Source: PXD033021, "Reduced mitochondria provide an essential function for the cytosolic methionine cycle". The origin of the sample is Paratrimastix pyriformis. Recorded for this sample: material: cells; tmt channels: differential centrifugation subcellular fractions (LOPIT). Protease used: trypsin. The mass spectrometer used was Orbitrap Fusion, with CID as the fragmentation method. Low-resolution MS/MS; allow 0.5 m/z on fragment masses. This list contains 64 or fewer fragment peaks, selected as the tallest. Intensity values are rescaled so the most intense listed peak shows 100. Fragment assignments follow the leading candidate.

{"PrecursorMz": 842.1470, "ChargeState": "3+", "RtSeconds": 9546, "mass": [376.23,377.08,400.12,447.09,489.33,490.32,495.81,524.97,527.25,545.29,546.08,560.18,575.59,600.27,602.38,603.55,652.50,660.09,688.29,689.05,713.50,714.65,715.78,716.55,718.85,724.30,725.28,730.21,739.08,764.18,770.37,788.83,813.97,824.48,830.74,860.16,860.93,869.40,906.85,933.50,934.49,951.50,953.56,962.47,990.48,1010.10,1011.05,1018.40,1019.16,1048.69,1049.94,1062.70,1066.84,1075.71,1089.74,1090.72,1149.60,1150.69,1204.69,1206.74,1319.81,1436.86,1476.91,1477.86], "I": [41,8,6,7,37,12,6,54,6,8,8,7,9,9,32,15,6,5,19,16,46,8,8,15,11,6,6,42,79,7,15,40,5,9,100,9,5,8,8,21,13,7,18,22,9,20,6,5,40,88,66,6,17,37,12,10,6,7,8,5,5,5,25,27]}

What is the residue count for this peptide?
19 amino acid residues.

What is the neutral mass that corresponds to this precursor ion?
Take the m/z, subtract 1.00728, multiply what remains by 3, and you get 2523.419 Da.

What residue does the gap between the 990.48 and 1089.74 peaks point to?
For a gap of 99.26, the match is valine (V), with residue mass 99.07.

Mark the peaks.
376.23 y1
489.33 y2
602.38 y3
951.50 y5
1048.69 y6
524.97 y6++
1149.60 y7
575.59 y7++
1206.74 y8
718.85 y10++
400.12 b2
600.27 b4
713.50 b5
933.50 b7
990.48 b8
495.81 b8++
1089.74 b9
545.29 b9++
1204.69 b10
660.09 b11++
688.29 b12++
1476.91 b13
739.08 b13++
730.21 b13-H2O++
860.16 b15-H2O++
770.37 b6 or y4-H2O
962.47 b16++ or a8
377.08 y1 isotope
490.32 y2 isotope
603.55 y3 isotope
714.65 b5 isotope
1090.72 b9 isotope
1477.86 b13 isotope

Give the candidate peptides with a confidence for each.
(+229.16)-AVSLIGYGVDNGTPYWLLK(+229.16)
Estimated probability: 99%